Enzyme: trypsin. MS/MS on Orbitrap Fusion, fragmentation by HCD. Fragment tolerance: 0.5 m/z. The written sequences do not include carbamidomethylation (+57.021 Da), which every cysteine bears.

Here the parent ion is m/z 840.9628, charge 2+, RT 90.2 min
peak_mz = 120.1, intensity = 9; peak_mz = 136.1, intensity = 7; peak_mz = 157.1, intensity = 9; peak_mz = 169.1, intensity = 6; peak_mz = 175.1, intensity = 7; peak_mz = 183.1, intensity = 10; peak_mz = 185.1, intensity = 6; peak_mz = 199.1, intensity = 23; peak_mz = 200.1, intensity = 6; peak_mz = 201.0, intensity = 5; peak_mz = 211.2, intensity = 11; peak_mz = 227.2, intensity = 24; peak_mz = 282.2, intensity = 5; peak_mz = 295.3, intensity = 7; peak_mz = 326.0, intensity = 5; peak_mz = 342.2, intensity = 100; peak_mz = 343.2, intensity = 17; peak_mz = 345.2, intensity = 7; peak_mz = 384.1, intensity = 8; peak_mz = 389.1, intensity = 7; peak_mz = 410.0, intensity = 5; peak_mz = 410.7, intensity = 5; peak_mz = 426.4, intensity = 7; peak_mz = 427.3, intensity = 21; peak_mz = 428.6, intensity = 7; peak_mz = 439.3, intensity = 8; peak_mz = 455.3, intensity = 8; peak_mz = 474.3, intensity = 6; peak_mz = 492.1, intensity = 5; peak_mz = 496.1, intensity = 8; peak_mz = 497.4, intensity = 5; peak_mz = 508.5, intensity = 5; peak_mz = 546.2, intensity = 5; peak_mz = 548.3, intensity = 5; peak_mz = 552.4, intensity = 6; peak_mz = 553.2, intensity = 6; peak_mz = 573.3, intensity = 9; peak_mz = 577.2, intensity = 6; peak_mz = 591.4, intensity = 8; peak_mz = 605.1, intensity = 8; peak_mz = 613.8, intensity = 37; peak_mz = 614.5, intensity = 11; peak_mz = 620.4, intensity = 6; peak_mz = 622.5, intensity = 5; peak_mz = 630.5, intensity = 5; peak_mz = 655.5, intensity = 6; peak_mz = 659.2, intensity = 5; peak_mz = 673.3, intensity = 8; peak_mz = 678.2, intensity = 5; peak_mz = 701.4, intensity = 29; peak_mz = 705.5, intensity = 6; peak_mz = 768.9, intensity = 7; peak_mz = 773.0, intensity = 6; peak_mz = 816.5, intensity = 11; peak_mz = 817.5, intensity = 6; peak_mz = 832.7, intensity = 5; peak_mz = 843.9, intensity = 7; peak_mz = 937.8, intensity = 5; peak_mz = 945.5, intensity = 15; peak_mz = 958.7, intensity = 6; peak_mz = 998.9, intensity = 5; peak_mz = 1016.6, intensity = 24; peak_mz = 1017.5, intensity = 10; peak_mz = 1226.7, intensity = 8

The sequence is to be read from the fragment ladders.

Charge 2+ and m/z 840.9628 put the neutral mass of the precursor at 1679.911 Da.

For the y series, read from the C-terminus and start from water plus a proton (19.018):
y1 175.1: +156.1 = R
y3 345.2: +170.1 = perhaps A + V, or G + L/I (order unknown)
y4 474.3: +129.1 = E
y5 573.3: +99.0 = V
y? 701.4: +128.1 = perhaps K/Q, or A + G (order unknown)
y? 816.5: +115.1 = D
y? 945.5: +129.0 = E
y? 1016.6: +71.1 = A
y? 1226.7: +210.1 = perhaps L/I + P (order unknown)
Beyond the last y ion, up to the whole peptide (MH+): 454.2 = a gap of unknown composition

b ions, from the N-terminus, starting at a proton (1.007):
b2 227.2: +226.2 = perhaps E + P, or L/I + L/I (order unknown)
b3 342.2: +115.0 = D
b4 455.3: +113.1 = L/I
b5 552.4: +97.1 = P

Joining the ladders at b 552.4 and y 1016.6: 112.9 = L/I

Sequence with mass gaps: (226.2 Da)DLPLAED(128.1 Da)VE(170.1 Da)R. Mass does not tell L from I, so L stands for either.

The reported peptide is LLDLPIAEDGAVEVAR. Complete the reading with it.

226.2 Da is LL, whose residues add up to 226.168.
128.1 Da is GA, whose residues add up to 128.059.
170.1 Da is VA, whose residues add up to 170.106.
Its calculated mass is 1679.909 Da, and the precursor gives 1679.911.

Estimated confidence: very strong
Peak annotations: 157.1 y1-H2O | 175.1 y1 | 199.1 a2 | 227.2 b2 | 342.2 b3 | 345.2 y3 | 427.3 a4 | 455.3 b4 | 474.3 y4 | 552.4 b5 | 573.3 y5 | 605.1 y12-H2O²⁺ | 613.8 y12²⁺ | 701.4 y7 | 816.5 y8 | 817.5 y8 iso1 | 945.5 y9 | 1016.6 y10 | 1017.5 y10 iso1 | 1226.7 y12